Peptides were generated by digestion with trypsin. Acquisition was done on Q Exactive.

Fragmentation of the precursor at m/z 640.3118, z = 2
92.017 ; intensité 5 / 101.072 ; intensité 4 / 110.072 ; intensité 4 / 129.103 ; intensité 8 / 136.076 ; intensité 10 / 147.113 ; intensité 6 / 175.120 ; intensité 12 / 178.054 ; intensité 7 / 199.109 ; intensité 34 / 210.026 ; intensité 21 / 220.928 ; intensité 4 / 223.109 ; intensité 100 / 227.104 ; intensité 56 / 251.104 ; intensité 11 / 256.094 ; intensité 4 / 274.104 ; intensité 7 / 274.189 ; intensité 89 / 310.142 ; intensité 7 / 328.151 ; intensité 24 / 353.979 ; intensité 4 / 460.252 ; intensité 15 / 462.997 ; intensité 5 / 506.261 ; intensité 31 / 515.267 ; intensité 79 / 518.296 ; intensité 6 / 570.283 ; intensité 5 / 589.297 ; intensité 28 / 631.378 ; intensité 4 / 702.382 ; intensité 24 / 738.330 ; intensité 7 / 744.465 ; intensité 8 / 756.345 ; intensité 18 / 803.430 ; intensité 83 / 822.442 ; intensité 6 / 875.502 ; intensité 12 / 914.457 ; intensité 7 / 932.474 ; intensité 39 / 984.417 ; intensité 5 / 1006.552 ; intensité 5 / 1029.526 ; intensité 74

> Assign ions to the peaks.
175.12	y1+ +R
274.19	y2+ +V
460.25	y4+ +AD
589.30	y5+ +E
702.38	y6+ +L
803.43	y7+ +T
932.47	y8+ +E
1029.53	y9+ +P
515.27	y9++
251.10	b2+ +SY
914.46	y8-H2O+
506.26	y9-H2O++
223.11	a2+
199.11	internal PE-CO
227.10	internal PE
310.14	internal PET-H2O
328.15	internal PET
570.28	internal PETLE
136.08	Imm-Y

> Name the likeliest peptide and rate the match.
* SYPETLEADVR | very high

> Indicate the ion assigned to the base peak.
The annotation at m/z 223.109 is a2+, which stands for the first 2 residues (SY), charge 1+, minus CO.